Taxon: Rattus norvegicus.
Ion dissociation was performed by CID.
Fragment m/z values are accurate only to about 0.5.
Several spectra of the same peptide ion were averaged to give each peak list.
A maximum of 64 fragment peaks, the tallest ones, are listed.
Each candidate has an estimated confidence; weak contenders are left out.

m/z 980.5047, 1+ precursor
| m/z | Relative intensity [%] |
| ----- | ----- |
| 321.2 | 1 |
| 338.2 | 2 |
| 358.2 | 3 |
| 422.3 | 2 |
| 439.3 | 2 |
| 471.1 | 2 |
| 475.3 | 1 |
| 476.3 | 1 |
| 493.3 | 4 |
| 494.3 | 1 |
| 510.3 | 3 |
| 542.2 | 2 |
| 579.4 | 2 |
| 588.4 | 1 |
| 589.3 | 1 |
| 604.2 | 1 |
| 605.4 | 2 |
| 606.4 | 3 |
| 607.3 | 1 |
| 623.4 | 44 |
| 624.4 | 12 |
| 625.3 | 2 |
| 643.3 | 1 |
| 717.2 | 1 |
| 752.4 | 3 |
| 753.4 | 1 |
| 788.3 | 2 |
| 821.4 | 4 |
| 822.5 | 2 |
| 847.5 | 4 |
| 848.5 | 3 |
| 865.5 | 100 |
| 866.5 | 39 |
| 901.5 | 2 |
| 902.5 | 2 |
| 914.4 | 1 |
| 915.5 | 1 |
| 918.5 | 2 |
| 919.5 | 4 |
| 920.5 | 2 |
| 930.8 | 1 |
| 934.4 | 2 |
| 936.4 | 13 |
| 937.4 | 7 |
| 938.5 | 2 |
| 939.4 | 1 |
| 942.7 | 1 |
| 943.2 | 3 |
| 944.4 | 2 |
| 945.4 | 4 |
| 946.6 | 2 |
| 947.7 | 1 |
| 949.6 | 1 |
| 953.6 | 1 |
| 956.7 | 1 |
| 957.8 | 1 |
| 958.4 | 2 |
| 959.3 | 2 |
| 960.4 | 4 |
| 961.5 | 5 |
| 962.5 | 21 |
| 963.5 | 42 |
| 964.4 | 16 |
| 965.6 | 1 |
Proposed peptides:
#1 DIEIATYR, very strong, 99%
Mods: none
Molecular formula: C43H69N11O15
Intensity explained: 65%
Order not shown by the fragments: A5-R8
Explained peaks: y4 (510.3), y5 (623.4), y5 isotope (624.4), y6 (752.4), y6 isotope (753.4), y7 (865.5), y7 isotope (866.5), parent-H2O (962.5), parent-NH3 (963.5)